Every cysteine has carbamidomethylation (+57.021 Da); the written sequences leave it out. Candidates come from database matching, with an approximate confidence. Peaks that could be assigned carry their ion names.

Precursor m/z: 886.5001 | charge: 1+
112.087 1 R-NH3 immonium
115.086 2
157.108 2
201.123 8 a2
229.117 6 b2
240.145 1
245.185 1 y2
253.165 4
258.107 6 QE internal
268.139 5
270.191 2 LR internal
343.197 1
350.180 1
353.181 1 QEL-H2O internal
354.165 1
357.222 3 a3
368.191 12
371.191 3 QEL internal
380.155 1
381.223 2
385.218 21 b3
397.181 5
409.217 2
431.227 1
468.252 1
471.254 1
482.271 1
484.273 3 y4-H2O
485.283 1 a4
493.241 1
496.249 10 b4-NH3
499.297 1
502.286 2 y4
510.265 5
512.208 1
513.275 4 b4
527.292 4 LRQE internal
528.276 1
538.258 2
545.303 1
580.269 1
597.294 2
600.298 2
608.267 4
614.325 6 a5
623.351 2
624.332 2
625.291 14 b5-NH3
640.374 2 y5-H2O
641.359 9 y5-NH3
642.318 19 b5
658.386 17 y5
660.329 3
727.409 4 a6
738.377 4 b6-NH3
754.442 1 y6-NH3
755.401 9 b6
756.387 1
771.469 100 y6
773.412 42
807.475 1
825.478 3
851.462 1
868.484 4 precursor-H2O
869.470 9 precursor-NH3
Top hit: DLRQELL [65%]; else LDRQELL [25%]
Different peptides fit this precursor.
Measured neutral mass: 885.493 Da

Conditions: The sample: organism: Homo sapiens infected with Mycobacterium bovis BCG; strain: THP-1; material: macrophage-like cells (PMA-differentiated); treatment: infection with BCG-GFP; extract: HLA class I-bound peptides (W6/32 immunoprecipitation); fraction: pooled odd HPLC fractions. Take into account that no protease digestion was applied to these peptides. Acquisition instrument: Orbitrap Fusion Lumos.